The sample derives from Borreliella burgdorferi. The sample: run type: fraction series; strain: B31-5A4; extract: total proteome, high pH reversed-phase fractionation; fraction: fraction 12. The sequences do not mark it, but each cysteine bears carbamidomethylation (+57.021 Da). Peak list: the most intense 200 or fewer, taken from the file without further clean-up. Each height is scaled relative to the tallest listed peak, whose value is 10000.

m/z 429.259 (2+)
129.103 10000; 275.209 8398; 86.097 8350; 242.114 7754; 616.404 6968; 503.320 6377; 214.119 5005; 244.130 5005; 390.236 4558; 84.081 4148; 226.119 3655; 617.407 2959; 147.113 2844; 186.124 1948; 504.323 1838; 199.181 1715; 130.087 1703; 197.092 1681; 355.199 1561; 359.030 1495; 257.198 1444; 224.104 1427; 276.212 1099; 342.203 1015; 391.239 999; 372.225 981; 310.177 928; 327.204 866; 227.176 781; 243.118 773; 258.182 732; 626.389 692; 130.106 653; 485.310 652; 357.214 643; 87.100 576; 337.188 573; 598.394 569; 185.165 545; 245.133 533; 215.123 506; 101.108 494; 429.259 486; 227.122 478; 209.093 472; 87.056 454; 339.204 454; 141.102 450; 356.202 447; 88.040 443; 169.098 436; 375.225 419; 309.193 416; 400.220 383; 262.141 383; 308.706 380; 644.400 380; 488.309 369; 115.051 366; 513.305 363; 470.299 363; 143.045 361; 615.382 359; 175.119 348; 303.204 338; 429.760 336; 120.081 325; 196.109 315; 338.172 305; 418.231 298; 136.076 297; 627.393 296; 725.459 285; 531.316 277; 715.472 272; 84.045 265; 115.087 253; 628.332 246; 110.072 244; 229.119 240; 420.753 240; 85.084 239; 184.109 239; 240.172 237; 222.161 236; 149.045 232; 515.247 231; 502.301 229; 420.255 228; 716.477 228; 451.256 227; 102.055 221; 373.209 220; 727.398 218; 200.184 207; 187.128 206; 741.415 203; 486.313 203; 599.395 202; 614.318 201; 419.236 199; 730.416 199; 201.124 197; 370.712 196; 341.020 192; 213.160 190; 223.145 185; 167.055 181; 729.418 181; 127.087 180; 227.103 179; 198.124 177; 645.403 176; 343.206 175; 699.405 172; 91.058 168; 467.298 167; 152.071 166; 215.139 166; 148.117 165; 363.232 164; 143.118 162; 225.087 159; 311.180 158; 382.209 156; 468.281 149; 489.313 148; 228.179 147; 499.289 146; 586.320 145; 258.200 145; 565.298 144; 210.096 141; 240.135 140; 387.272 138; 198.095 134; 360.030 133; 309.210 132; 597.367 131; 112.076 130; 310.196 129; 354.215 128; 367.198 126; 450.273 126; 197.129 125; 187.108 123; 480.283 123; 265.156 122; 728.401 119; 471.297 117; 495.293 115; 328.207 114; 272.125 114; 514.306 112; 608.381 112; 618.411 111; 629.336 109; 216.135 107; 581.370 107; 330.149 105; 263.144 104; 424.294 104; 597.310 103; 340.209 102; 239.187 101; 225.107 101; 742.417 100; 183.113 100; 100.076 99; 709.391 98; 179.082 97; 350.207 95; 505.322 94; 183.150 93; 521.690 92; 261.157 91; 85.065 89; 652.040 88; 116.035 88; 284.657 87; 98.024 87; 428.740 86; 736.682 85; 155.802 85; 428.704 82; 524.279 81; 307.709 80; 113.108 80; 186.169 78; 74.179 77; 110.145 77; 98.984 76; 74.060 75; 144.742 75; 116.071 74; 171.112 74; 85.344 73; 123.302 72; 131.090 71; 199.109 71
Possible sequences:
- KLPEN[Deamidated]KK	confident, 99%
Theoretical neutral mass: 856.5018 Da; Intensity explained: 37%; Precursor neutral mass: 856.503 Da
Annotation: 84.045: immonium E-H2O | 84.081: immonium K-NH3 | 85.084: immonium K-NH3 13C | 86.097: immonium L/I | 87.100: immonium L/I 13C | 101.108: a1 | 102.055: immonium E | 129.103: y1-H2O | 130.087: y1-NH3 | 130.106: y1-H2O 13C | 131.090: y1-NH3 13C | 147.113: y1 | 148.117: y1 13C | 257.198: y2-H2O | 258.182: y2-NH3 | 258.200: y2-H2O 13C | 275.209: y2 | 276.212: y2 13C | 372.225: y3-H2O | 373.209: y3-NH3 | 390.236: y3 | 391.239: y3 13C | 420.255: parent-H2O++ | 420.753: parent-NH3++ | 429.259: parent++ | 429.760: parent++ 13C | 450.273: b4-H2O | 451.256: b4-NH3 | 468.281: b4 | 565.298: b5-H2O | 729.418: y6